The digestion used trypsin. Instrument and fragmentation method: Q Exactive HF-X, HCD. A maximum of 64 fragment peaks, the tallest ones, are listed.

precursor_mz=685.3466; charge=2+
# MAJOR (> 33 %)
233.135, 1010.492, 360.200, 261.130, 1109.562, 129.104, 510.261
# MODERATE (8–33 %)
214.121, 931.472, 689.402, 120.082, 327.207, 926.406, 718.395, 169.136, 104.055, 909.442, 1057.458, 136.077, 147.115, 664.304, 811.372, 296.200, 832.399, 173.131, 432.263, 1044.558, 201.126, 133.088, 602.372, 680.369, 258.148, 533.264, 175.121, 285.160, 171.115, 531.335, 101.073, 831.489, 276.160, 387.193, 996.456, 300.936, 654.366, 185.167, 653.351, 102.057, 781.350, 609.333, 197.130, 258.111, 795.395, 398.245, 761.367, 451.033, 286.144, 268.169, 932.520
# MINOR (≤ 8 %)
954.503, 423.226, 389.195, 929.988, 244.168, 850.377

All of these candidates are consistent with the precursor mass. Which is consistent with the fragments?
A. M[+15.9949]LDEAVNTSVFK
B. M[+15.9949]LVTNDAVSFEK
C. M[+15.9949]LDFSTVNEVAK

B, namely M[+15.9949]LVTNDAVSFEK.

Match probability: 99%
Labelled peaks:
| m/z | ion |
|---|---|
| 102.057 | immonium E |
| 104.055 | immonium M |
| 120.082 | immonium F |
| 129.104 | y1-H2O |
| 147.115 | y1 |
| 171.115 | internal AV |
| 173.131 | internal VT-CO |
| 197.130 | b2-CH4SO |
| 201.126 | internal VT |
| 233.135 | a2 |
| 258.148 | y2-H2O |
| 261.130 | b2 |
| 276.160 | y2 |
| 286.144 | internal DAV |
| 296.200 | b3-CH4SO |
| 360.200 | b3 |
| 389.195 | y7-H2O²⁺ |
| 423.226 | y3 |
| 510.261 | y4 |
| 609.333 | y5 |
| 680.369 | y6 |
| 761.367 | b7 |
| 795.395 | y7 |
| 909.442 | y8 |
| 1010.492 | y9 |
| 1109.562 | y10 |